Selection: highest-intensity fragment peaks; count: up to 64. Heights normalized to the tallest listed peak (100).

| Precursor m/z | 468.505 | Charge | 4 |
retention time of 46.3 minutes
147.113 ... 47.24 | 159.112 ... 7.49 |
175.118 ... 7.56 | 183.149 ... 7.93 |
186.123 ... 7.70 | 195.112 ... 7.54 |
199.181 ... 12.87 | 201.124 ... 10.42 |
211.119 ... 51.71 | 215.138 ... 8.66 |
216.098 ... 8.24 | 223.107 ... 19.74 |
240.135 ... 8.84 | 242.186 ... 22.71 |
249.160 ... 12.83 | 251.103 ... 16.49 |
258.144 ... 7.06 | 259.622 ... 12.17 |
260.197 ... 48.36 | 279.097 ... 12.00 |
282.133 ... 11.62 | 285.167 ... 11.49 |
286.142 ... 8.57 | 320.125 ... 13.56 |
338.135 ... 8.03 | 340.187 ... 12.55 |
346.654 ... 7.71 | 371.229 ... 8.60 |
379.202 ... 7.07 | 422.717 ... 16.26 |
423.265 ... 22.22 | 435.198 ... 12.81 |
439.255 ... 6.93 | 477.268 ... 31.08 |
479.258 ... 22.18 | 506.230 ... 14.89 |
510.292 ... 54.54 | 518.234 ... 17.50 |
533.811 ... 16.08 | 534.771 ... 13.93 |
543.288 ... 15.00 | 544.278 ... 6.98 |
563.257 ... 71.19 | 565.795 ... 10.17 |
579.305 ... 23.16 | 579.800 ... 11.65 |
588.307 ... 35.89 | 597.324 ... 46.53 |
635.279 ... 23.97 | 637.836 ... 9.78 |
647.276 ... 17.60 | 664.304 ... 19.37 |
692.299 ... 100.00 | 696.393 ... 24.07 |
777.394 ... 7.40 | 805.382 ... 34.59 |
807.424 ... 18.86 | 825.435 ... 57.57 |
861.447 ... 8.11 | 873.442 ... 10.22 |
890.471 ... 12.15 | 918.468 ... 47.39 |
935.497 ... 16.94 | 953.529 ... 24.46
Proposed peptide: [Carbamidomethyl]-ARYDEIIKEVSSYLK
Probability: 55%
Runners-up: ARYD[Carbamidomethyl]EIIKEVSSYLK (confidence 10%)
Neutral mass: 1869.991 Da
Peak labels (first sequence):
147.113 ... 47.24 "y1" | 159.112 ... 7.49 "n/a" |
175.118 ... 7.56 "n/a" | 183.149 ... 7.93 "n/a" |
186.123 ... 7.70 "n/a" | 195.112 ... 7.54 "n/a" |
199.181 ... 12.87 "n/a" | 201.124 ... 10.42 "n/a" |
211.119 ... 51.71 "n/a" | 215.138 ... 8.66 "n/a" |
216.098 ... 8.24 "n/a" | 223.107 ... 19.74 "int(SY-28)" |
240.135 ... 8.84 "int(KE-18)" | 242.186 ... 22.71 "y2-18" |
249.160 ... 12.83 "n/a" | 251.103 ... 16.49 "int(SY)" |
258.144 ... 7.06 "int(KE)" | 259.622 ... 12.17 "n/a" |
260.197 ... 48.36 "y2" | 279.097 ... 12.00 "int(YD)" |
282.133 ... 11.62 "b4^2" | 285.167 ... 11.49 "b2" |
286.142 ... 8.57 "n/a" | 320.125 ... 13.56 "int(SSY-18)" |
338.135 ... 8.03 "int(SSY)" | 340.187 ... 12.55 "y6-17^2" |
346.654 ... 7.71 "b5^2" | 371.229 ... 8.60 "int(IKE)" |
379.202 ... 7.07 "n/a" | 422.717 ... 16.26 "n/a" |
423.265 ... 22.22 "y3" | 435.198 ... 12.81 "int(RYD)" |
439.255 ... 6.93 "n/a" | 477.268 ... 31.08 "y8^2" |
479.258 ... 22.18 "n/a" | 506.230 ... 14.89 "n/a" |
510.292 ... 54.54 "y4" | 518.234 ... 17.50 "n/a" |
533.811 ... 16.08 "y9^2" | 534.771 ... 13.93 "n/a" |
543.288 ... 15.00 "n/a" | 544.278 ... 6.98 "n/a" |
563.257 ... 71.19 "b4" | 565.795 ... 10.17 "n/a" |
579.305 ... 23.16 "n/a" | 579.800 ... 11.65 "n/a" |
588.307 ... 35.89 "b9^2" | 597.324 ... 46.53 "y5" |
635.279 ... 23.97 "n/a" | 637.836 ... 9.78 "b10^2" |
647.276 ... 17.60 "n/a" | 664.304 ... 19.37 "a5" |
692.299 ... 100.00 "b5" | 696.393 ... 24.07 "y6" |
777.394 ... 7.40 "n/a" | 805.382 ... 34.59 "b6" |
807.424 ... 18.86 "y7-18" | 825.435 ... 57.57 "y7" |
861.447 ... 8.11 "n/a" | 873.442 ... 10.22 "n/a" |
890.471 ... 12.15 "a7" | 918.468 ... 47.39 "b7" |
935.497 ... 16.94 "n/a" | 953.529 ... 24.46 "y8"

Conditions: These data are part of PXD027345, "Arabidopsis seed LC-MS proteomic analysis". Sample origin: Arabidopsis thaliana. Recorded for this sample: strain: Columbia-0; material: germinating seeds; genotype: wild type; extract: total protein, chloroform/methanol precipitation, tryptic digest. Proteolysis: trypsin. Measured on Q Exactive HF (HCD).